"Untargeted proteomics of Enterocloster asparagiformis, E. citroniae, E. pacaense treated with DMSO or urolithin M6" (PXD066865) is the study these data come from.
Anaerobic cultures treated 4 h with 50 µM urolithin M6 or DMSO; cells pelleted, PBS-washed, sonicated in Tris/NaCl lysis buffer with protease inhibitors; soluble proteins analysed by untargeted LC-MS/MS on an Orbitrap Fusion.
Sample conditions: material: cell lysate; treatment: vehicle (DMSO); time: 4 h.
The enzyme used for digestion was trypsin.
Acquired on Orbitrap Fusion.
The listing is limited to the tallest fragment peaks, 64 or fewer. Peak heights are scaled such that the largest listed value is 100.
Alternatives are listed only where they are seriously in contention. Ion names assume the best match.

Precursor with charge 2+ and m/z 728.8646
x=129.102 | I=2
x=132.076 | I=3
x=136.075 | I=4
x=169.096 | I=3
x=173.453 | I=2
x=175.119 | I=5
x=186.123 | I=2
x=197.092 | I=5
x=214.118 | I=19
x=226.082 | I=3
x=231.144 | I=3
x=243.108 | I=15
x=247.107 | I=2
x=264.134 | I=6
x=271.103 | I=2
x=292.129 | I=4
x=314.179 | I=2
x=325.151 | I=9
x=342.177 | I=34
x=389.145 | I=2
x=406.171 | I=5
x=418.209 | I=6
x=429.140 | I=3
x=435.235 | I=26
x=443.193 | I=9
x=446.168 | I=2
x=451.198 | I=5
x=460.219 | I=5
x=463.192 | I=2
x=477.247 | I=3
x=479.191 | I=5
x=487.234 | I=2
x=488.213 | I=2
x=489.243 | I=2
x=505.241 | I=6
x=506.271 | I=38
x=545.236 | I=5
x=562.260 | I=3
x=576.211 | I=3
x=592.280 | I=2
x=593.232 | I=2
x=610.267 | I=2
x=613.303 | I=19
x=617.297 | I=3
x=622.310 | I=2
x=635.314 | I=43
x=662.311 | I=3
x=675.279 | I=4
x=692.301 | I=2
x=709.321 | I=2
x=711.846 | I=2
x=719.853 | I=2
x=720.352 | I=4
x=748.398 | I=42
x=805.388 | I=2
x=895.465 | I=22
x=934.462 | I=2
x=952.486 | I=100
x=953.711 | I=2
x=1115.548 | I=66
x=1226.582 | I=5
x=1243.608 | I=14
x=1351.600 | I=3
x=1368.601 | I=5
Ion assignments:
175.119	y1
435.235	y3
506.271	y4
635.314	y5
748.398	y6
895.465	y7
952.486	y8
1115.548	y9
1243.608	y10
622.310	y10²⁺
214.118	b2
342.177	b3
505.241	b4
562.260	b5
418.209	y3-NH3
489.243	y4-NH3
617.297	y5-H2O
1226.582	y10-NH3
613.303	y10-H2O²⁺
197.092	b2-NH3
325.151	b3-NH3
487.234	b4-H2O
488.213	b4-NH3
545.236	b5-NH3
692.301	b6-NH3
805.388	b7-NH3
186.123	a2
314.179	a3
477.247	a4
719.853	parent-H2O²⁺
720.352	parent-NH3²⁺
169.096	internal AP
243.108	internal NQ
264.134	internal QY-CO
292.129	internal QY
406.171	internal NQY
463.192	internal NQYG
136.075	immonium Y
Top hit: VNQYGFIEAPYR
Confidence: confident, 98%
Alternative assignments: n/a
Formula: C68H97N17O19; Theoretical neutral mass: 1455.7147 Da; Precursor mass error: -0.0 ppm; Bond coverage: 9 of 11; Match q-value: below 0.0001; Precursor neutral mass: 1455.715 Da; Order taken from the database: V1-N2, P10-Y11